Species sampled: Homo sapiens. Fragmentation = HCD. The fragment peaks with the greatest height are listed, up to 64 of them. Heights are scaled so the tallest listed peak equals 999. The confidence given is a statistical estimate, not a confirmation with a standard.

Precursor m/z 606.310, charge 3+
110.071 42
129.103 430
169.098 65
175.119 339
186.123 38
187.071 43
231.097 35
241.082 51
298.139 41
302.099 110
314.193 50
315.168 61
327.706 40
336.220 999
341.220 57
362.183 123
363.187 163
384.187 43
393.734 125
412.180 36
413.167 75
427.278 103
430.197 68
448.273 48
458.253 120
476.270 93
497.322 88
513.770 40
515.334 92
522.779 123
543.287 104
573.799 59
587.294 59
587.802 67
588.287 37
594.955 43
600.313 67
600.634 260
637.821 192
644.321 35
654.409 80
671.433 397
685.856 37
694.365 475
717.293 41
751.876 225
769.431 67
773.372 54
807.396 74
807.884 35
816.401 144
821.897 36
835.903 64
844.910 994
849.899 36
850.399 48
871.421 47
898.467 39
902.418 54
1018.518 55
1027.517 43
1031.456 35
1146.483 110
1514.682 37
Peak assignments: [(169.10, "b_2-17"), (175.12, "y_1"), (186.12, "b_2"), (187.07, "GE internal"), (231.10, "TE internal"), (298.14, "b_3-17"), (302.10, "GED internal"), (314.19, "y_2-17"), (315.17, "b_3"), (327.71, "y_6-17^2"), (336.22, "y_6^2"), (341.22, "GGII internal"), (393.73, "y_7^2"), (412.18, "b_4-18"), (413.17, "b_4-17"), (427.28, "y_3-17"), (430.20, "b_4"), (458.25, "y_8^2"), (513.77, "y_9-18^2"), (522.78, "y_9^2"), (543.29, "b_5"), (587.29, "y_10^2"), (587.80, "y_10^2 iso1"), (600.63, "precursor-17^3"), (637.82, "y_11^2"), (644.32, "b_6"), (654.41, "y_6-17"), (671.43, "y_6"), (685.86, "y_12-17^2"), (694.37, "y_12^2"), (751.88, "y_13^2"), (769.43, "y_7-17"), (773.37, "b_7"), (807.40, "y_14-18^2"), (807.88, "y_14-17^2"), (816.40, "y_14^2"), (821.90, "b_15^2"), (835.90, "y_15-18^2"), (844.91, "y_15^2"), (898.47, "y_8-17"), (902.42, "b_8"), (1027.52, "y_9-17"), (1031.46, "b_9"), (1146.48, "b_10")]
ID: KGEDLTEEEDGGIIRR, 99%
PTMs: none; Elemental formula: C74H125N23O30; Protein: Peptidyl-prolyl cis-trans isomerase FKBP4 (FKBP4, Q02790); Taxon: Homo sapiens; Measured neutral mass: 1815.908 Da; Residues whose order the peaks leave open: G11-R15